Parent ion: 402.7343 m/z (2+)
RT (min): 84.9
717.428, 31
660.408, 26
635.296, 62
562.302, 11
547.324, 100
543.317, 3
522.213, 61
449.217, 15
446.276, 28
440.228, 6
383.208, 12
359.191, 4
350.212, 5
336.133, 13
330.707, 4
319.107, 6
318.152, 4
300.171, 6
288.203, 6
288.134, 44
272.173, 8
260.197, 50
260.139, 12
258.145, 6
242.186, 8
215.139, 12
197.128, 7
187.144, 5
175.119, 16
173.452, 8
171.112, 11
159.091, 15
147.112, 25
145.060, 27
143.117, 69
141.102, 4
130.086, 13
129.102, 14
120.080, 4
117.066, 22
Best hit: SGITWLK (confident, 99%)
Formula: C38H61N9O10; Monoisotopic mass: 803.4541 Da; Error: -0.1 ppm; Matched intensity: 70%; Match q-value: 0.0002; Protein match: Carbohydrate-binding protein (CLOSTASPAR_04511, C0D5G5); Position in protein: 230-236; Organism: [Clostridium] asparagiforme; Measured neutral mass: 803.454 Da; Order not fixed by the main ion series: none
Identified fragments:
547.324 y4
143.117 internal GI-CO
260.197 y2
288.134 internal TW
717.428 y6
446.276 y3
145.060 b2
660.408 y5
147.112 y1
117.066 a2
159.091 imm(W)
129.102 y1-H2O
130.086 y1-NH3
215.139 internal IT
260.139 internal TW-CO
171.112 internal GI
242.186 y2-H2O
272.173 internal WL-CO
197.128 internal IT-H2O
300.171 internal WL
258.145 b3
350.212 y6-H2O²⁺
187.144 internal IT-CO
330.707 y5²⁺
359.191 b4

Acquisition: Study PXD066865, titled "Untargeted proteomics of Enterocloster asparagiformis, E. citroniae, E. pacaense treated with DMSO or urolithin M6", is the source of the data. Conditions of this sample: material: cell lysate; treatment: vehicle (DMSO); time: 4 h. The sample was digested using trypsin. The data come from Orbitrap Fusion.